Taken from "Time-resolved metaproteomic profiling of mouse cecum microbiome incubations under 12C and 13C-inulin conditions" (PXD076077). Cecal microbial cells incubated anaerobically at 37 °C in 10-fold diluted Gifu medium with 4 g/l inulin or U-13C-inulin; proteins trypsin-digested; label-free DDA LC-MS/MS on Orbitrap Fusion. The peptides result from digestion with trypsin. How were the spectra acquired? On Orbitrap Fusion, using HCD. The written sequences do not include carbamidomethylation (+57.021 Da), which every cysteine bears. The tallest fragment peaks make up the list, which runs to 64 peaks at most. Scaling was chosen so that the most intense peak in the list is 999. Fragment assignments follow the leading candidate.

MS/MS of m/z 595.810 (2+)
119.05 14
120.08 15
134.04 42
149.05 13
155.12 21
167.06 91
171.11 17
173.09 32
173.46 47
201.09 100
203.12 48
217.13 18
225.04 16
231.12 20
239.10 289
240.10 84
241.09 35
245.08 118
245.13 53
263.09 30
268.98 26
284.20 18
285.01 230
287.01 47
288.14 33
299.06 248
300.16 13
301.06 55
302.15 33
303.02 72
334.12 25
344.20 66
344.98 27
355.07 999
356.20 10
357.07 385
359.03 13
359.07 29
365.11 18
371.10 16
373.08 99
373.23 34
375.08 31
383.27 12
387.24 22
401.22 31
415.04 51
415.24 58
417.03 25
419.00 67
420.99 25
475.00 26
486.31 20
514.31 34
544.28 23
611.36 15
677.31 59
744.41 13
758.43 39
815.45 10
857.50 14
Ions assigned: 245.08 -> y2-H2O | 677.31 -> y6 | 203.12 -> a2 | 134.04 -> y1 | 758.43 -> b7 | 373.23 -> a4 | 514.31 -> b5 | 288.14 -> b3 | 401.22 -> b4 | 263.09 -> y2 | 334.12 -> y3 | 486.31 -> a5 | 231.12 -> b2 | 611.36 -> b6 | 120.08 -> immonium F | 857.50 -> b8
First choice: VMGLLPFVAED - very likely, 90%
Calculated monoisotopic mass: 1189.6053 Da
Bond coverage: 9 of 10
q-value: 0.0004
Neutral mass: 1189.605 Da
Stretches of unproven order: V1-M2